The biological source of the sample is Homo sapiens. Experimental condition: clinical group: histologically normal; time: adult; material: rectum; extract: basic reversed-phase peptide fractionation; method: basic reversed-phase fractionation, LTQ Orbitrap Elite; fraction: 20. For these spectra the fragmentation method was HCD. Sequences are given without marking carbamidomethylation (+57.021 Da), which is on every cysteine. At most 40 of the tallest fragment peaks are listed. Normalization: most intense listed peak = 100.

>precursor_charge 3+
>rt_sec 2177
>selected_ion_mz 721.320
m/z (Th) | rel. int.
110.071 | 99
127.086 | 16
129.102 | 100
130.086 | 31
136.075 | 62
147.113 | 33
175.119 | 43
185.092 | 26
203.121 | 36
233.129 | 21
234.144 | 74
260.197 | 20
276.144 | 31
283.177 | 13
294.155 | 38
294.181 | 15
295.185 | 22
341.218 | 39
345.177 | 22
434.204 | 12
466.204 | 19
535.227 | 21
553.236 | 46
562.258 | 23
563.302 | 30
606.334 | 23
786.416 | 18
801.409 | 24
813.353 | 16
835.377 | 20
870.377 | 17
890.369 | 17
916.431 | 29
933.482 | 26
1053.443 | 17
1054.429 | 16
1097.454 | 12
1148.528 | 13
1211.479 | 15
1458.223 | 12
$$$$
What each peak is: [(147.11, "y1 +K"), (234.14, "y2 +S"), (563.30, "y5 +SLE"), (801.41, "y7 +TH"), (916.43, "y8 +D"), (1148.53, "y10 +TM"), (294.16, "b3 +GVH"), (466.20, "b5 +GD"), (553.24, "b6 +S"), (813.35, "b8 +PY"), (870.38, "b9 +G"), (130.09, "y1-NH3"), (345.18, "y3-H2O"), (276.14, "b3-H2O"), (535.23, "b6-H2O"), (1097.45, "b12-H2O"), (129.10, "a2"), (185.09, "internal SP"), (110.07, "imm. H"), (136.08, "imm. Y")]
Hits:
1. GVHGDSPYGSGTMDTHSLESK: 99%
Elemental formula: C89H136N26O35S
Calculated monoisotopic mass: 2160.9382 Da
Matched intensity: 64%
Backbone bonds with an ion: 11 of 20
Protein: Supervillin (SVIL, O95425)
Location: 81-101
Protein's organism: Homo sapiens
Measured neutral mass: 2160.938 Da
Residues whose order the peaks leave open: G1-H3, G4-D5, P7-Y8, S10-G11, T12-M13, T15-H16, S17-E19